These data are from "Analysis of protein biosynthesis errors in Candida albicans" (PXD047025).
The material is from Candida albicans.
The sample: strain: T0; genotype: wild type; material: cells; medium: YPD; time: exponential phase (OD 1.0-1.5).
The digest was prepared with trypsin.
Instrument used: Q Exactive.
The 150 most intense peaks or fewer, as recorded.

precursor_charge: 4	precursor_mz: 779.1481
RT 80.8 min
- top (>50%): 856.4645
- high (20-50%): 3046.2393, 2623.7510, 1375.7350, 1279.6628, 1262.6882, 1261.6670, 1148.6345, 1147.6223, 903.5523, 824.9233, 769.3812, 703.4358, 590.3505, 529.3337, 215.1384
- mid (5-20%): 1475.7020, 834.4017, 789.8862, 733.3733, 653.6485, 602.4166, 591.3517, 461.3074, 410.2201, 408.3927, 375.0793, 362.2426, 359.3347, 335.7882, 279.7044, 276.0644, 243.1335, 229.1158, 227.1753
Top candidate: EILKHESIEEAWLC[Carbamidomethyl]DIDETVIEVSKK
Probability correct: 90%
Formula: C137H221N33O47S; Calculated monoisotopic mass: 3112.5638 Da; Error: -0.2 ppm; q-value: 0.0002; From protein: Spermidine synthase (SPE3, Q59Z50); Residues: 105-130; Taxon: Candida albicans; Precursor neutral mass: 3112.563 Da
Matched peaks: 1147.6223 -> y10 | 703.4358 -> y6 | 1148.6345 -> y10 isotope | 590.3505 -> y5 | 1375.7350 -> y12 | 1279.6628 -> b11 | 903.5523 -> y8 | 215.1384 -> a2 | 1261.6670 -> b11-H2O | 824.9233 -> y14²⁺ | 461.3074 -> y4 | 1475.7020 -> b25-NH3²⁺ | 243.1335 -> b2 | 733.3733 -> b12²⁺ | 276.0644 -> int(C[Carbamidomethyl]D) | 362.2426 -> y3 | 410.2201 -> b7-H2O²⁺ | 227.1753 -> int(IL) | 591.3517 -> y5 isotope